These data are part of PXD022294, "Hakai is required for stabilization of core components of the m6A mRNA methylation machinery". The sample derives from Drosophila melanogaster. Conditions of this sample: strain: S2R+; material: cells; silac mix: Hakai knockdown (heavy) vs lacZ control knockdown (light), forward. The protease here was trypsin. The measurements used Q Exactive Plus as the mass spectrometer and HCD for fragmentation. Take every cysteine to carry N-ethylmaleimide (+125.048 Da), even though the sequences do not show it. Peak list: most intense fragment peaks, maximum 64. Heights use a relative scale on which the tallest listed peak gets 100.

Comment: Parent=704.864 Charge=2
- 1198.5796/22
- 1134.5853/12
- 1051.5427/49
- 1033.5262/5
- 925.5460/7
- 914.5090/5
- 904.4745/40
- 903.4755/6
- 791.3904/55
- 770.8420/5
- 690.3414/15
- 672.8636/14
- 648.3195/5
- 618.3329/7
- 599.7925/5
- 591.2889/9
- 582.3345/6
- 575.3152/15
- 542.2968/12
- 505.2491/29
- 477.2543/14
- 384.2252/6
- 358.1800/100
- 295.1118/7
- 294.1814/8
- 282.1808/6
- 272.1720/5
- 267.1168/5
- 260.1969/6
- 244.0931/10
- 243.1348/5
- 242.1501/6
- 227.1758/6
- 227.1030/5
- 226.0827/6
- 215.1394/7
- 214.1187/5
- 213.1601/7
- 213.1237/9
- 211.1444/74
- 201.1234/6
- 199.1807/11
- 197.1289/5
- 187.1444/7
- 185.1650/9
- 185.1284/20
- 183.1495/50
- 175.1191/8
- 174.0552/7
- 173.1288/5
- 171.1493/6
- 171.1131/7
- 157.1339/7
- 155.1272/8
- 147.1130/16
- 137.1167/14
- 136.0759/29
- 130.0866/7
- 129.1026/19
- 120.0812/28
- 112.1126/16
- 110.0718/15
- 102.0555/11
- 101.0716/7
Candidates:
1) (+26.02)-LAM(+15.99)FLTDSNNIK 75%
Assigned peaks: 358.1800 -> b3; 211.1444 -> b2; 791.3904 -> y7; 183.1495 -> a2; 1051.5427 -> y9; 904.4745 -> y8; 505.2491 -> b4; 120.0812 -> immonium F; 1198.5796 -> y10; 129.1026 -> y1-H2O; 147.1130 -> y1; 112.1126 -> a1; 690.3414 -> y6; 575.3152 -> y5; 672.8636 -> parent-CH4SO++; 477.2543 -> a4; 1134.5853 -> y10-CH4SO; 294.1814 -> b3-CH4SO; 295.1118 -> internal M(+15.99)F; 187.1444 -> internal LT-CO; 618.3329 -> b5; 215.1394 -> internal LT; 130.0866 -> y1-NH3; 260.1969 -> y2; 267.1168 -> internal M(+15.99)F-CO; 197.1289 -> internal LT-H2O; 599.7925 -> y10++; 1033.5262 -> y9-H2O